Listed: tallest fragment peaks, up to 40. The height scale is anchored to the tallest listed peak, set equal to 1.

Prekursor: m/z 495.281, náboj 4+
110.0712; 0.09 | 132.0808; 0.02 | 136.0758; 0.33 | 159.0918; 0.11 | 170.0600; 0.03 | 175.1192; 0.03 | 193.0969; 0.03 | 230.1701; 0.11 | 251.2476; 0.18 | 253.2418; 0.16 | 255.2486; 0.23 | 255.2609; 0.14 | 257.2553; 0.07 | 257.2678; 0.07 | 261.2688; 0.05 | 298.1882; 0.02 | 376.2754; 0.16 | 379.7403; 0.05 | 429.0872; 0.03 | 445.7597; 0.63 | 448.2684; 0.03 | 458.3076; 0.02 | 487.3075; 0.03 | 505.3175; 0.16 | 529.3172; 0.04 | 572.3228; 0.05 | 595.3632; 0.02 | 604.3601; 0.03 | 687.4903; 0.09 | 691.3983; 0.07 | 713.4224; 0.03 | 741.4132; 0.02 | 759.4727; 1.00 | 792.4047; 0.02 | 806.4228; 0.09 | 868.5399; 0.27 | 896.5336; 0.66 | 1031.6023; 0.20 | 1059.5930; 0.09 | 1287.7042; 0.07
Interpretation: [+229.1629]-GK[+229.1629]DHYIDWEK[+229.1629] (prob. 0.99)
Mods: a TMT 6/10/11-plex tag on the N-terminus, a TMT 6/10/11-plex tag on K2 and a TMT 6/10/11-plex tag on K10 | Explained intensity: 62% | Bonds covered: 7 of 9 | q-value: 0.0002 | Measured neutral mass: 1977.095 Da
Interpreted peaks: 759.4727: b3; 896.5336: b4; 136.0758: imm Y; 868.5399: a4; 1031.6023: a5; 376.2754: y1; 505.3175: y2; 159.0918: imm W; 230.1701: cleaved tag; 110.0712: imm H; 1059.5930: b5; 806.4228: y4; 691.3983: y3; 1287.7042: b7; 487.3075: y2-H2O

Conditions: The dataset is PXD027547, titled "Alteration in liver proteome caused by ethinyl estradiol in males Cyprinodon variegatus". The sample was obtained from Cyprinodon variegatus. Experimental condition: run type: fraction series; material: liver; sex: male; TMT mix: 5 ethinyl estradiol 100 ng/L pools and 5 solvent control (DMSO) pools; time: 7 days exposure. The protease used was trypsin. Instrument used: LTQ Orbitrap Elite.